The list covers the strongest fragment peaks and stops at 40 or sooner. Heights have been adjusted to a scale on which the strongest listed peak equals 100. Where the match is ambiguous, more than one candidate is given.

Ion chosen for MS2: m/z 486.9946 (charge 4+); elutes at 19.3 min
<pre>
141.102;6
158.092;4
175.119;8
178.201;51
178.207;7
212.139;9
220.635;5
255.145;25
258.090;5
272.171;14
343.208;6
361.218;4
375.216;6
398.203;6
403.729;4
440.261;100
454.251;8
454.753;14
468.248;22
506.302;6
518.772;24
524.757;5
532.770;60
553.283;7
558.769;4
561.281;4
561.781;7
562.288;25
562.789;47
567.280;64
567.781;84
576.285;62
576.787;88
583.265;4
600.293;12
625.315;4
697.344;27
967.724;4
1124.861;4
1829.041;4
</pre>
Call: (tmt)-RHPEGEESPPC(cam)PAPR, 99%
PTMs: a TMT 6/10/11-plex tag on the N-terminus and carbamidomethylation on C11
Formula: C79[13C]4H130N25[15N]O26S
Calculated mass: 1943.9475 Da
Error: +0.9 ppm
Protein match: Tumor necrosis factor receptor superfamily member 3 (Ltbr, P50284)
Organism: Mus musculus
Observed mass: 1943.949 Da
Stretches of unproven order: R1-E4
Identified fragments:
158.092,y1-17
175.119,y1
220.635,y4^2
255.145,y2-17
258.090,int. PC(cam)
272.171,y2
343.208,y3
375.216,b4^2
403.729,b5^2
440.261,y4
468.248,b6^2
506.302,b2-17
532.770,b7^2
567.280,b8-18^2
567.781,b8-18^2+i
576.285,b8^2
576.787,b8^2+i
583.265,y5-17
600.293,y5
697.344,y6

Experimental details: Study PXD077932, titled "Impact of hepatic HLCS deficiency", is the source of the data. Source organism: Mus musculus. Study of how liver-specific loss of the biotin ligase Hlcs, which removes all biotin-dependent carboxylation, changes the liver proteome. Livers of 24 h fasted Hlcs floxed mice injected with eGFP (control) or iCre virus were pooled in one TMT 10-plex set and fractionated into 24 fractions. The peptides come from proteins digested with trypsin. Setup: Orbitrap Fusion Lumos, HCD.